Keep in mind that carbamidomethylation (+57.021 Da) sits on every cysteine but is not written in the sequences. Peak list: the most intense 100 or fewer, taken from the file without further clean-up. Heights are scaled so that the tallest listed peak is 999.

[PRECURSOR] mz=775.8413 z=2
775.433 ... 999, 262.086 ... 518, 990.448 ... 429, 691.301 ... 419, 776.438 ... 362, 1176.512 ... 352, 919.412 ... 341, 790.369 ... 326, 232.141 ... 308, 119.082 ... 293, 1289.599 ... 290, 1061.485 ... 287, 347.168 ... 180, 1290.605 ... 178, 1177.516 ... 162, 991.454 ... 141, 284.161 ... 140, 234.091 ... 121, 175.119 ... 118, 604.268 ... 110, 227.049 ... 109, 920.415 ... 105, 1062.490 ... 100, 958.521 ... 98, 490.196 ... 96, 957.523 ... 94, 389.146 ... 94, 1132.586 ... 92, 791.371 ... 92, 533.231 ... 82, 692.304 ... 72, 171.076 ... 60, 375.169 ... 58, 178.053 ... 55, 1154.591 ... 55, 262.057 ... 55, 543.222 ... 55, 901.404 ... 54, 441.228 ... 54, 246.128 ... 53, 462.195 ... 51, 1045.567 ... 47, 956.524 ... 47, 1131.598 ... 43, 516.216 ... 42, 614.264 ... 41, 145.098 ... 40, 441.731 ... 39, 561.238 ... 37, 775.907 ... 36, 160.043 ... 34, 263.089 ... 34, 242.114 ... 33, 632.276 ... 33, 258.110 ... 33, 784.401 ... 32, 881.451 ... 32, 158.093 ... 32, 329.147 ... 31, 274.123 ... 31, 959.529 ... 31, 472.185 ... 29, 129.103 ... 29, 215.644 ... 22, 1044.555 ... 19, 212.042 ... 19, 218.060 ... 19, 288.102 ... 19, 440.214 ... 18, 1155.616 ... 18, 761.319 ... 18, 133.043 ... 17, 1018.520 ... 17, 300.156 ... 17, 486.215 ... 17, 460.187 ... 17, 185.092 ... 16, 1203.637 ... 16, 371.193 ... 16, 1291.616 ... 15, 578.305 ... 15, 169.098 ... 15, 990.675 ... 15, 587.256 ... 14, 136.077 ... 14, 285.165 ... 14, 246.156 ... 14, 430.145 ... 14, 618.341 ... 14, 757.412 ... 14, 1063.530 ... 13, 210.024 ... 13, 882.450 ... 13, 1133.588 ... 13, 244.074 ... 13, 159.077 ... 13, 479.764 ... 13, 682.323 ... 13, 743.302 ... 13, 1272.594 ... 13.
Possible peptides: {"TCLDAAEVSAADDGR": "99%"}
Mods: only the fixed ones
Chemical formula: C60H99N19O27S
Explained intensity: 62%
Bonds covered: 13 of 14
Protein's organism: Frankia alni
Order not fixed by the main ion series: T1-C2
Peak assignments:
ion	m/z
b2	262.09
y10	990.45
y7	691.30
y12	1176.51
y9	919.41
y8	790.37
y2	232.14
y13	1289.60
y11	1061.49
y3	347.17
y13 13C	1290.61
y12 13C	1177.52
y10 13C	991.45
a2	234.09
y1	175.12
y6	604.27
y9 13C	920.42
y11 13C	1062.49
b4	490.20
CLD internal	389.15
y8 13C	791.37
y5	533.23
y7 13C	692.30
b3	375.17
b5-H2O	543.22
y9-H2O	901.40
CL-CO internal	246.13
y4	462.20
b6-H2O	614.26
b5	561.24
b2 13C	263.09
b6	632.28
DAA internal	258.11
y1-NH3	158.09
CL internal	274.12
b4-H2O	472.19
b7	761.32
imm. C(cam)	133.04
LDA internal	300.16
CLDA internal	460.19
LDAA internal	371.19
y13 13C2	1291.62
b2-H2O	244.07
SA internal	159.08
b7-H2O	743.30

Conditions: The sample comes from Frankia alni ACN14a. Sample details: strain: ACN14a. Protein digestion was performed with trypsin. Instrument | Q Exactive.